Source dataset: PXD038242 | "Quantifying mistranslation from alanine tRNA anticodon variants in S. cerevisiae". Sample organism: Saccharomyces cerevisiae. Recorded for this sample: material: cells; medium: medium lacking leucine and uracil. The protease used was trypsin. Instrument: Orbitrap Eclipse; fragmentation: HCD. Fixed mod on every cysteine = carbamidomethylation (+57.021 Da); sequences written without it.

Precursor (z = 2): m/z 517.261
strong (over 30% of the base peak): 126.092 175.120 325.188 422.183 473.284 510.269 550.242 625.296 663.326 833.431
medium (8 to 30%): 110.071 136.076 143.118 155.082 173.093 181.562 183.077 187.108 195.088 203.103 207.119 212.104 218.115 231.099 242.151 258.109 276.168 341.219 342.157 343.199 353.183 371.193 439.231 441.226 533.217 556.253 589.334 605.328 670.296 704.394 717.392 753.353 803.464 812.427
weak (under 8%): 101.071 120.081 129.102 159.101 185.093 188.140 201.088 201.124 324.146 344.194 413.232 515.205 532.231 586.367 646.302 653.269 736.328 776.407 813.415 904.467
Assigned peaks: 175.120: y(1); 422.183: y(3); 550.242: y(4); 663.326: y(5); 776.407: y(6); 833.431: y(7); 904.467: y(8); 201.088: b(2); 258.109: b(3); 371.193: b(4); 532.231: y(4)-H2O; 533.217: y(4)-NH3; 646.302: y(5)-NH3; 183.077: b(2)-H2O; 353.183: b(4)-H2O; 173.093: a(2); 343.199: a(4); 242.151: int AGL; 101.071: Q immonium
Peptide: EAGLIQCSR, 0.99
Monoisotopic mass: 1032.5022 Da; Matched intensity: 38%; Source protein: Vacuolar cation-transporting ATPase YPK9 (YPK9, Q12697); Protein's organism: Saccharomyces cerevisiae; Precursor neutral mass: 1032.507 Da; Residues whose order the peaks leave open: C7-S8